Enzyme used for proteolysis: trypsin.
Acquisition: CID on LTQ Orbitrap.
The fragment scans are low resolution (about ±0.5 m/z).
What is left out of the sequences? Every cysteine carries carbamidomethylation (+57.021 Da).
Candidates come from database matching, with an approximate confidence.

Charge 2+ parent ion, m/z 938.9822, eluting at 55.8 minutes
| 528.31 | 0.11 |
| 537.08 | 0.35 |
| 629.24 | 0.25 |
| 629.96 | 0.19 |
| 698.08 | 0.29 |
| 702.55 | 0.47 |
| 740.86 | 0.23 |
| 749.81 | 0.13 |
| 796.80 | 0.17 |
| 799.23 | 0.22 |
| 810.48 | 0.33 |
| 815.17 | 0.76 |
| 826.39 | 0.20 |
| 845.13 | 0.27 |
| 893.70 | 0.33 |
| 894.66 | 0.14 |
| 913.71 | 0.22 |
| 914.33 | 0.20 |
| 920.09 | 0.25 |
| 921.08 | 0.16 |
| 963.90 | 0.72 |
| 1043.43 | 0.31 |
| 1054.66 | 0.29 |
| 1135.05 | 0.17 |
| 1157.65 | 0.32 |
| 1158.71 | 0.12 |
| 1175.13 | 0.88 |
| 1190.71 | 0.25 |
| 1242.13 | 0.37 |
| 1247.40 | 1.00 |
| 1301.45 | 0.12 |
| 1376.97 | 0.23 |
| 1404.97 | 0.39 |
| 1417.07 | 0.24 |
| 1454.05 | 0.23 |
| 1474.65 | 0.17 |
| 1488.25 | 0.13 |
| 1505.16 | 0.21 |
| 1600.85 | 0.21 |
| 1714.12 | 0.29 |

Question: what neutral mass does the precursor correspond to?
1875.950 Da, i.e. (m/z − 1.00728) × 2.

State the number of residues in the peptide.
Number of residues: 17.

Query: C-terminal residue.
Lysine, K.

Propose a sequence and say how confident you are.
LGSNEEGFEVIIEAIEK, 99%

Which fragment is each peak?
702.55 = y6, 810.48 = y14²⁺, 815.17 = y7, 914.33 = y8, 1043.43 = y9, 1190.71 = y10, 1247.40 = y11

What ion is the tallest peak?
The peak at m/z 1247.40 is the ion y11, which here means the last 11 residues (GFEVIIEAIEK), charge 1+.

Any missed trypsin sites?
Zero.